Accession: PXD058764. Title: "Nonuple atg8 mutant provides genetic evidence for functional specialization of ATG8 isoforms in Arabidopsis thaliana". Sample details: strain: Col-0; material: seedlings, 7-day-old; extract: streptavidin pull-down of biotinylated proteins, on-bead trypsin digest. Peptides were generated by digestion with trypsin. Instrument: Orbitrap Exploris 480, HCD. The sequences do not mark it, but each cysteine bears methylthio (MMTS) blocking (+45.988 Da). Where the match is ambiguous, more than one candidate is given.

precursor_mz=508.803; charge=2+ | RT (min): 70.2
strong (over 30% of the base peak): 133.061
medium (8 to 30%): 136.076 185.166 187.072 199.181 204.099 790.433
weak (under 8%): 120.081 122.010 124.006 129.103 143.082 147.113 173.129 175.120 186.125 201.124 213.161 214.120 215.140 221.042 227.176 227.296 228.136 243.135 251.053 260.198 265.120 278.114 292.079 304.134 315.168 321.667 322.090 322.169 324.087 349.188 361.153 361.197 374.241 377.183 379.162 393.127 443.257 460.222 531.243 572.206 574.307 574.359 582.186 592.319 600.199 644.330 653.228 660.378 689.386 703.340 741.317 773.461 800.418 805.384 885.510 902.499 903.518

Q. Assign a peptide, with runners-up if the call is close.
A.
1. LLTDSLNIK: 0.99

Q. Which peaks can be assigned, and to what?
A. 199.181 (a2) | 790.433 (y7) | 227.176 (b2) | 574.359 (y5) | 689.386 (y6) | 903.518 (y8) | 374.241 (y3) | 129.103 (y1-H2O) | 147.113 (y1) | 443.257 (b4) | 885.510 (y8-H2O) | 315.168 (int(SLN)) | 260.198 (y2)

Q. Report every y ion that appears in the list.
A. y1, y2, y3, y5, y6, y7 and y8.